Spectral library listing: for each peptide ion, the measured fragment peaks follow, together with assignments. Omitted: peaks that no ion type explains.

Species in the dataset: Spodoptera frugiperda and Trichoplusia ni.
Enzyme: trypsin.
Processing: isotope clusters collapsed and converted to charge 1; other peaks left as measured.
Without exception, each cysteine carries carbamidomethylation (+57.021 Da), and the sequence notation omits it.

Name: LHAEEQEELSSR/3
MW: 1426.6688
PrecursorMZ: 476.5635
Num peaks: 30
110.072 383 imm(H)
158.092 135 y1-NH3
173.128 85 int LS-CO
175.119 359 y1
201.123 53 int LS
209.104 110 int HA
223.155 96 a2
241.082 291 int EE-H2O
245.125 126 y2-NH3
251.150 705 b2
259.093 60 int EE
262.152 209 y2
322.188 369 b3
331.172 58 y3-H2O
338.145 53 int HAE
349.184 999 y3
444.257 54 y4-H2O
451.231 253 b4
462.267 865 y4
467.189 53 int HAEE
552.276 87 a5
562.261 65 b5-H2O
573.298 191 y5-H2O
580.273 332 b5
591.310 544 y5
627.286 98 b11^2
702.341 100 y6-H2O
708.331 179 b6
720.351 264 y6
837.369 108 b7
Estimated probability: 99%

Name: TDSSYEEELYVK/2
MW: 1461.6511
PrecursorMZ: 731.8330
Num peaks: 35
129.102 256 y1-H2O
130.086 201 y1-NH3
136.076 810 imm(Y)
147.076 71 int SS-CO
147.113 402 y1
157.061 76 int SS-H2O
175.072 81 int SS
189.087 539 a2
199.072 69 b2-H2O
217.082 999 b2
241.082 68 int EE-H2O
243.134 71 int EL
246.181 247 y2
259.092 155 int EE
265.118 100 int YE-CO
286.103 201 b3-H2O
293.113 140 int YE
304.114 132 b3
370.125 78 int EEE-H2O
372.178 130 int EEL
373.135 111 b4-H2O
380.146 66 int SYE
388.135 136 int EEE
409.245 351 y3
422.157 97 int YEE
501.220 67 int EEEL
522.329 195 y4
551.198 65 int YEEE
651.375 134 y5
780.415 262 y6
891.448 84 y7-H2O
909.456 360 y7
1072.521 238 y8
1159.549 146 y9
1246.584 184 y10
Estimated probability: 99%

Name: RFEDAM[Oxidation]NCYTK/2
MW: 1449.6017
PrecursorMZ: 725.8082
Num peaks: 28
129.102 699 y1-H2O
130.086 472 y1-NH3
133.043 360 imm(C(cam))
136.076 999 imm(Y)
147.113 700 y1
230.150 245 y2-H2O
248.160 718 y2
411.224 239 y3
433.219 176 b3
520.251 70 a4
531.220 92 b4-NH3
548.246 870 b4
571.256 104 y4
619.283 441 b5
702.320 279 b6-CH4SO
766.317 559 b6
816.362 654 b7-CH4SO
839.370 187 y7-CH4SO
880.360 472 b7
976.394 644 b8-CH4SO
1012.397 104 a8
1040.391 425 b8
1083.439 70 y9-CH4SO
1139.455 291 b9-CH4SO
1175.461 108 a9
1203.458 128 b9
1240.505 275 b10-CH4SO
1450.603 633 prec
Estimated probability: 99%

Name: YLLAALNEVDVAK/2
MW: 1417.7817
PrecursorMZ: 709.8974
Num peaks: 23
129.102 246 y1-H2O
130.086 138 y1-NH3
136.076 999 imm(Y)
147.113 261 y1
201.123 67 y2-NH3
218.150 126 y2
249.159 989 a2
256.165 153 int LAA
277.154 816 b2
317.218 123 y3
343.160 77 int NEV
357.177 71 int LNE
390.237 149 b3
428.211 66 int ALNE
432.243 161 y4
458.186 85 int NEVD
531.314 115 y5
660.360 127 y6
774.397 186 y7
887.483 154 y8
958.521 307 y9
1029.557 235 y10
1142.640 155 y11
Estimated probability: 99%

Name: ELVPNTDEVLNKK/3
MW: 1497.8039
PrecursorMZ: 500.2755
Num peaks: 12
129.102 994 y1-H2O
130.086 430 y1-NH3
147.113 683 y1
215.139 999 a2
225.122 192 b2-H2O
243.132 363 b2
389.251 246 y3
502.340 255 y4
570.801 169 y10-NH3^2
946.519 313 y8
1060.563 375 y9
1157.616 706 y10
Estimated probability: 99%

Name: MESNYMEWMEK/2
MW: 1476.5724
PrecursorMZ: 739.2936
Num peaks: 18
129.103 593 y1-H2O
130.087 322 y1-NH3
136.076 590 imm(Y)
147.113 536 y1
159.092 287 imm(W)
233.096 999 a2
258.145 571 y2-H2O
261.091 819 b2
276.156 233 y2
348.120 119 b3
365.145 197 int SNY
407.196 369 y3
447.169 293 int MEW
593.274 451 y4
722.314 293 y5
853.360 269 y6
1016.429 139 y7
1217.497 184 y9
Estimated probability: 99%